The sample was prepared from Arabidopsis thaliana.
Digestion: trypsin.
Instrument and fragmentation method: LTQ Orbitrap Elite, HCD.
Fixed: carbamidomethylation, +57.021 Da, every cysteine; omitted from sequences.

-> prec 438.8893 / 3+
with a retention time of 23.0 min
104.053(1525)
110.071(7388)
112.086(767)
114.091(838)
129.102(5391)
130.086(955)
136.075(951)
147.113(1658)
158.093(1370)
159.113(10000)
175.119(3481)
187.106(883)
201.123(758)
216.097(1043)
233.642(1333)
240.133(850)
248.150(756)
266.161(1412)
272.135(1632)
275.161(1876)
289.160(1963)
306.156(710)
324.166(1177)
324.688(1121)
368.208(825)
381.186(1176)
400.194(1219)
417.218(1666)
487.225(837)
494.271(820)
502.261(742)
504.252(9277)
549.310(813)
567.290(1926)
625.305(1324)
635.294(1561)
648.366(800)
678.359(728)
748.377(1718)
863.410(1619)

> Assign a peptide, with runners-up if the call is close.
SVHKDLMSQNR
Confidence: very high

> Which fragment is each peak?
159.113 [a2]; 504.252 [y4]; 110.071 [imm. H]; 175.119 [y1]; 289.160 [y2]; 567.290 [b5]; 748.377 [y6]; 417.218 [y3]; 272.135 [y2-NH3]; 863.410 [y7]; 635.294 [y5]; 104.053 [imm. M]; 266.161 [int. HK]; 158.093 [y1-NH3]; 400.194 [y3-NH3]; 324.166 [b3]; 381.186 [int. HKD]; 216.097 [int. SQ]; 187.106 [b2]; 487.225 [y4-NH3]; 494.271 [int. HKDL]; 112.086 [imm. R-NH3]; 306.156 [b3-H2O]

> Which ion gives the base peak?
Ion a2 is the peak at m/z 159.113: the first 2 residues (SV), charge 1+, minus CO.